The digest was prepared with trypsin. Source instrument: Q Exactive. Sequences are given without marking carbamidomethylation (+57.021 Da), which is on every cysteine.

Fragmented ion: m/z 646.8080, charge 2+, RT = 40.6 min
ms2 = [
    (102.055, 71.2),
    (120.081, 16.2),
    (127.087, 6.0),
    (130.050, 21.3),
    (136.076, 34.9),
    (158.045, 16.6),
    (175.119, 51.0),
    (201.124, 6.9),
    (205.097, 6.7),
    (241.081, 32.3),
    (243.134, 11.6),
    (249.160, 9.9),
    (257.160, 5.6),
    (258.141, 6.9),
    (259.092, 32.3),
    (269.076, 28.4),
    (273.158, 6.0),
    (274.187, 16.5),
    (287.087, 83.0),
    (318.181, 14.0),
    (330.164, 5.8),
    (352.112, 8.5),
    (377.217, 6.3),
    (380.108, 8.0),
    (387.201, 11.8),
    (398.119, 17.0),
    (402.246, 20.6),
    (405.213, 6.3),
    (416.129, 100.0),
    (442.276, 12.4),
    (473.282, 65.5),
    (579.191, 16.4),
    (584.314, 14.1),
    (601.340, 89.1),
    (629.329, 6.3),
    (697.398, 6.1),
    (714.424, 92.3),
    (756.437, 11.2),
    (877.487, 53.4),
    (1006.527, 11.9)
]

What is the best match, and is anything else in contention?
(fo)-EEEYLQAQVR, 0.90

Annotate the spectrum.
175.119 (y1); 274.187 (y2); 402.246 (y3); 473.282 (y4); 601.340 (y5); 714.424 (y6); 877.487 (y7); 1006.527 (y8); 158.045 (b1); 287.087 (b2); 416.129 (b3); 579.191 (b4); 257.160 (y2-NH3); 584.314 (y5-NH3); 697.398 (y6-NH3); 269.076 (b2-H2O); 398.119 (b3-H2O); 130.050 (a1); 259.092 (a2); 405.213 (int(YLQ)); 102.055 (Imm-E); 136.076 (Imm-Y)

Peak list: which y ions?
y1, y2, y3, y4, y5, y6, y7 and y8.